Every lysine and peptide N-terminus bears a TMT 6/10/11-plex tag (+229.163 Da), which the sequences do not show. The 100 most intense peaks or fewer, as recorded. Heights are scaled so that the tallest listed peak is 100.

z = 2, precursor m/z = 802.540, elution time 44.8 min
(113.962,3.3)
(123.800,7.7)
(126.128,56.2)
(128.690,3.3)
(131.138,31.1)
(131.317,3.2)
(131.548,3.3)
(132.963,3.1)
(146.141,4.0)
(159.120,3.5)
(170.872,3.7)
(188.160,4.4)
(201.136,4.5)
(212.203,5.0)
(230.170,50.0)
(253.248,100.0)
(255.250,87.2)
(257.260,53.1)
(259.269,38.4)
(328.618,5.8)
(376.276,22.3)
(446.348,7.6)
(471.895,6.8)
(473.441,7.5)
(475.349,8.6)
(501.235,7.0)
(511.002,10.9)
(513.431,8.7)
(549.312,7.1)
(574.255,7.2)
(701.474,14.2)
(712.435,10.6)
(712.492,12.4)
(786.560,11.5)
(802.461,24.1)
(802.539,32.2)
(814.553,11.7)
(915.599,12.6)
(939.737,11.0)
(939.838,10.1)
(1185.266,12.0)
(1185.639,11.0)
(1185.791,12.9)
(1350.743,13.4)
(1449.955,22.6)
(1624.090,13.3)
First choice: KNITTLVK [0.90]
Mods: only the fixed ones
Elemental formula: C65[13C]12H137N14[15N]3O18
Matched intensity: 31%
Backbone bonds with an ion: 5 of 7
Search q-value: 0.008
Source protein: Sucrose-phosphate synthase (KIW84_041248, A0A9D4X7K4)
Precursor neutral mass: 1603.065 Da
Fragment annotation: y1 at 376.276 | y2 at 475.349 | b2 at 701.474 | b3 at 814.553 | b4 at 915.599 | a3 at 786.560 | prec++ at 802.539 | intact tag at 230.170 | reporter ion at 126.128 | reporter ion at 131.138

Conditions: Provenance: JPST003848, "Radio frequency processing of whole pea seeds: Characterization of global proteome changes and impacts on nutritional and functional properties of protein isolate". Material from Lathyrus oleraceus subsp. oleraceus was analysed. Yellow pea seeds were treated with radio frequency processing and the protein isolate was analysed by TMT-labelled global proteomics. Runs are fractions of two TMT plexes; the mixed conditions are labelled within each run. Conditions of this sample: material: seed protein isolate. Proteolysis: trypsin. Mass spectrometer used: Q Exactive.